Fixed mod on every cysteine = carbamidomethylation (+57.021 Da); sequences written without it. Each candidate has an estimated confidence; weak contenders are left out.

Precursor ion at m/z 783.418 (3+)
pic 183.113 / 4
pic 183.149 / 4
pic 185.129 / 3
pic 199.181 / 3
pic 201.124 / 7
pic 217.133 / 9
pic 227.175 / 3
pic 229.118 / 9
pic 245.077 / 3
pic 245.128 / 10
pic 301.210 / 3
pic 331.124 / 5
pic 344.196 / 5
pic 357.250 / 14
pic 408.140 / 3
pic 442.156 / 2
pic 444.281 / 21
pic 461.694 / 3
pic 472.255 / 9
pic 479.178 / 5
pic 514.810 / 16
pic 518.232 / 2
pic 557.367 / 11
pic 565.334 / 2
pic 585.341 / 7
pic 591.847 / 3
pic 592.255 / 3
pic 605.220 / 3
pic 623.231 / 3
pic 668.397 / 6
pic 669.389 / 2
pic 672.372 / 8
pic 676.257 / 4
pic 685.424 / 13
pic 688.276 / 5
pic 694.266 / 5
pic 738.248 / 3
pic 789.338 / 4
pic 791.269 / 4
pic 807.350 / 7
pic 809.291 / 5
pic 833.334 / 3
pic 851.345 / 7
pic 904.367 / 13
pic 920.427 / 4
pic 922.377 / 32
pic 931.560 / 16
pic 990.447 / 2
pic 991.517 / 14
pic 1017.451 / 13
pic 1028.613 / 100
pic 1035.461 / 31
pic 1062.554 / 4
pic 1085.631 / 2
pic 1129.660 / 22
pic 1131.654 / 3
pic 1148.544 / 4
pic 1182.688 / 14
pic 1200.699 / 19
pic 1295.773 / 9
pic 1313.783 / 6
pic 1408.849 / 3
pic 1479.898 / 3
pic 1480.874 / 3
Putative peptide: LDSGADEYALLATPFVQISPIK
Assignment confidence: 99%
Calculated mass: 2347.2311 Da; Share of listed intensity explained: 84%; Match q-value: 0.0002; Protein match: TonB-dependent receptor (PBR_0283, D8DV04); Order taken from the database: L1-D2, S3-E7, F15-V16, P20-K22
Fragment annotation:
y(3)	357.250
y(4)	444.281
y(5)	557.367
y(6)	685.424
y(8)	931.560
y(9)	1028.613
y(9)^2+	514.810
y(10)	1129.660
y(10)^2+	565.334
y(11)	1200.699
y(12)	1313.783
b(2)	229.118
b(7)	688.276
b(8)	851.345
b(9)	922.377
b(10)	1035.461
b(11)	1148.544
y(6)-17	668.397
y(11)-18	1182.688
y(11)-18^2+	591.847
y(12)-18	1295.773
y(13)-18	1408.849
y(14)-18	1479.898
y(14)-17	1480.874
b(8)-18	833.334
b(9)-18	904.367
b(10)-18	1017.451
a(2)	201.124
int AL	185.129
int LL-28	199.181
int PF-28	217.133
int LL	227.175
int DE	245.077
int PF	245.128
int DSGA	331.124
int PFV	344.196
int DEY	408.140
int PFVQ	472.255
int ADEY	479.178
int PFVQI	585.341
int PFVQIS	672.372

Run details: Source species: Segatella baroniae B14. Recorded for this sample: strain: B14; material: cells; medium: M2-B. Cleavage enzyme: trypsin. Setup: Q Exactive HF, HCD.